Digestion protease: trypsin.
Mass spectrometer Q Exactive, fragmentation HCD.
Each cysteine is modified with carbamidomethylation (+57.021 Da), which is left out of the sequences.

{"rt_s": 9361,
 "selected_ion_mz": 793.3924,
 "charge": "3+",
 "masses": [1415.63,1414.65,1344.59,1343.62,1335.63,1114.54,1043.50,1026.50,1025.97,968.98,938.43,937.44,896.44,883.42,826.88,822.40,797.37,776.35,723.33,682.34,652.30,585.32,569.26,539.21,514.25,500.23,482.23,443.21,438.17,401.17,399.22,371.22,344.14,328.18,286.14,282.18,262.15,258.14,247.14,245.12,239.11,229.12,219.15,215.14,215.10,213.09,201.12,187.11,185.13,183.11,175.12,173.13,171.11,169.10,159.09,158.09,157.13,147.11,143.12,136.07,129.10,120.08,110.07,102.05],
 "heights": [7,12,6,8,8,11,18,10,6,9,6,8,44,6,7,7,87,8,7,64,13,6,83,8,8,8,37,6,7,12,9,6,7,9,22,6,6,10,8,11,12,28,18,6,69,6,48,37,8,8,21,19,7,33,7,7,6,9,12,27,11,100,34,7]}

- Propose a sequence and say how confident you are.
  VDLDGIITHANDAFVDISGYSR
Estimated confidence: 99%

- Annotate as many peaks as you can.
  175.12 y(1), 262.15 y(2), 482.23 y(4), 569.26 y(5), 682.34 y(6), 797.37 y(7), 896.44 y(8), 1043.50 y(9), 1114.54 y(10), 1343.62 y(12), 1414.65 y(13), 776.35 y(14)^2, 826.88 y(15)^2, 883.42 y(16)^2, 1025.97 y(19)^2, 215.10 b(2), 328.18 b(3), 443.21 b(4), 500.23 b(5), 1335.63 b(13), 158.09 y(1)-NH3, 245.12 y(2)-NH3, 187.11 a(2), 143.12 int. GI-CO, 171.11 int. GI, 173.13 int. IS-CO, 183.11 int. IS-H2O, 201.12 int. IS, 215.14 int. IT, 219.15 int. FV-CO, 229.12 int. DL, 239.11 int. TH, 247.14 int. FV, 258.14 int. ISG, 286.14 int. LDG, 344.14 int. DLD, 399.22 int. LDGI, 401.17 int. DLDG, 438.17 int. HAND, 110.07 immonium H, 120.08 immonium F, 136.07 immonium Y

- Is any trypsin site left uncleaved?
  There are none.

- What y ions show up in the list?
  y1, y2, y4, y5, y6, y7, y8, y9, y10, y12, y13, y14, y15, y16 and y19.

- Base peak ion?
  For m/z 120.08, the assignment is immonium F: the immonium ion of phenylalanine.